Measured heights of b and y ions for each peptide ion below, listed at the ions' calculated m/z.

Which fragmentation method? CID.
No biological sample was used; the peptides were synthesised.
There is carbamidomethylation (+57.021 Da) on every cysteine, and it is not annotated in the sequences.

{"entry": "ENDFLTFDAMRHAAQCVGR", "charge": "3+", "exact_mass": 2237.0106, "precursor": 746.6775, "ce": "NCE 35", "mass_to_charge": [810.367,810.380,866.922,867.388,759.856,628.809,997.970,940.456,686.322,690.335,619.272,619.298,761.372,527.770,593.290,898.431,359.120,774.849,491.239,982.415,720.320,1032.457,449.719,506.188,244.093,874.396,1053.452,331.209,670.801,345.671,246.123,1054.532,381.190,310.153,232.140,1340.594,1185.573,1184.493,1256.610,1477.653], "height": [100,100,54,54,39,29,25,22,18,15,10,10,9,7,5,4,4,3,3,3,3,2,2,2,2,1,1,1,1,1,1,1,1,1,1,1,1,1,1,1], "assignment": ["b14^2","y14^2","y15^2","b7","y13^2","y11^2","y17^2","y16^2","y12^2","y6","b5","y5","y7","y9^2","y10^2","y8","b3","b13^2","y4","b8","b6","b18^2","y8^2","b4","b2","b15^2","b9","y3","b11^2","y6^2","y4^2","y9","y7^2","y5^2","y2","b11","y10","b10","y11","b12"]}

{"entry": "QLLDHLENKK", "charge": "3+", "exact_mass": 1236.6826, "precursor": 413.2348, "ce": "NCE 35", "mass_to_charge": [384.722,442.235,498.777,546.296,316.192,555.319,147.113,389.251,195.129,470.261,482.248,631.377,242.150,425.227,360.706,304.164,355.234,275.208,607.320,259.650,768.436,963.489], "height": [100,83,81,26,21,19,9,8,8,7,6,5,5,4,4,3,2,2,2,2,1,1], "assignment": ["y6^2","y7^2","y8^2","b9^2","y5^2","y9^2","y1","y3","y3^2","b4","b8^2","y5","b2","b7^2","b6^2","b5^2","b3","y2","b5","y4^2","y6","b8"]}

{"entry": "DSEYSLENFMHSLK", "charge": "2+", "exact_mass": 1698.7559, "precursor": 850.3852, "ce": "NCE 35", "mass_to_charge": [1005.482,1205.598,876.440,684.834,792.872,1118.566,484.288,1353.542,615.328,762.397,749.356,347.229,603.303,1368.662,1085.442,1553.658,824.331,677.274,1440.574,332.109,582.204,1216.483,495.172,695.288,777.332,559.787,938.374,260.197,503.245,1497.704,438.723], "height": [100,94,72,71,71,63,29,28,28,27,26,23,20,18,15,15,15,12,10,9,8,7,7,6,4,4,4,3,2,2,1], "assignment": ["y8","y10","y7","y11^2","y13^2","y9","y4","b11","y5","y6","y12^2","y3","y10^2","y11","b9","b13","b7","b11^2","b12","b3","b5","b10","b4","b6","b13^2","y9^2","b8","y2","y8^2","y12","y7^2"]}

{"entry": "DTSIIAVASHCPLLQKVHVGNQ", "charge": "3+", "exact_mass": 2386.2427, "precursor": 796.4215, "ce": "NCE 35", "mass_to_charge": [986.028,986.033,929.491,893.973,844.438,1121.094,765.404,1086.091,1035.562,781.432,909.490,808.920,1064.073,917.498,771.425,417.198,417.209,1022.574,696.874,554.268,1042.575,653.337,739.887,683.345,601.319,1232.711,700.388,1155.546,858.457,530.282,995.516,1365.683,626.803,616.859,318.141,511.791,1392.742,1135.658,1478.767,304.114,1606.826,498.261,867.964,1136.615,391.219,261.119,568.333,455.249,578.277,803.917,327.172,1252.599,1529.801,1616.833,1786.938], "height": [100,100,83,43,39,24,16,15,15,13,12,12,10,9,9,9,9,9,8,8,8,7,7,5,5,5,4,4,4,4,3,3,3,2,2,2,1,1,1,1,1,1,1,1,1,1,1,1,1,1,1,1,1,1,1], "assignment": ["b18^2","y18^2","y17^2","y16^2","y15^2","b21^2","y13^2","y20^2","b19^2","y7","y8","y14^2","b20^2","b17^2","b8","b4","y4","y9","y12^2","y5","y19^2","y6","b14^2","b13^2","b6","y11","b7","b11","b9","b5","b10","b13","b12^2","y11^2","y3","y9^2","y12","y10","b14","b3","b15","b10^2","b16^2","y21^2","y7^2","y2","y10^2","y8^2","b11^2","b15^2","y6^2","b12","y13","y14","y16"]}

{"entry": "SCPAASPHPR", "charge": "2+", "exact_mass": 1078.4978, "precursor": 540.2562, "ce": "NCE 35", "mass_to_charge": [416.725,832.442,248.070,506.283,593.315,664.353,272.172,487.197,808.341,416.160,574.229,735.390,453.200,409.231,345.123,671.282,175.119,905.393,332.680], "height": [100,60,13,13,13,7,7,7,6,6,3,3,2,1,1,1,1,1,1], "assignment": ["y8^2","y8","b2","y4","y5","y6","y2","b5","b8","b4","b6","y7","b9^2","y3","b3","b7","y1","b9","y6^2"]}

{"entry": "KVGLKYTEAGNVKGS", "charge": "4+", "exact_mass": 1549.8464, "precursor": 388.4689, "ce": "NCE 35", "mass_to_charge": [460.266,495.785,482.609,349.866,524.295,291.166,504.278,581.317,330.859,281.153,252.642,398.276,561.299,316.672,228.171,263.689,264.166,395.745,420.903,195.621,463.601,345.221,307.180,526.371,163.071,632.336,630.851,285.192,431.717,390.235,662.349,422.894,230.483,577.296,513.249,862.427,689.434,761.379,176.129,143.100,146.087,387.880,919.525,790.482,723.409], "height": [100,69,65,60,58,52,43,39,36,27,21,20,20,18,12,10,10,10,9,8,8,6,6,5,4,4,3,2,2,2,1,1,1,1,1,1,1,1,1,1,1,1,1,1,1], "assignment": ["b8^2","b9^2","b14^3","b10^3","b10^2","y3","y5","b11^2","b9^3","y6^2","y5^2","b4","y6","y7^2","b2","b5^2","b7^3","b7^2","b12^3","y4^2","b13^3","b6^2","b8^3","b5","y2","y7","b12^2","b3","y9^2","y4","y13^2","y12^3","b6^3","y11^2","y10^2","y9","b6","y8","b5^3","b3^2","y3^2","b11^3","b8","b7","b14^2"]}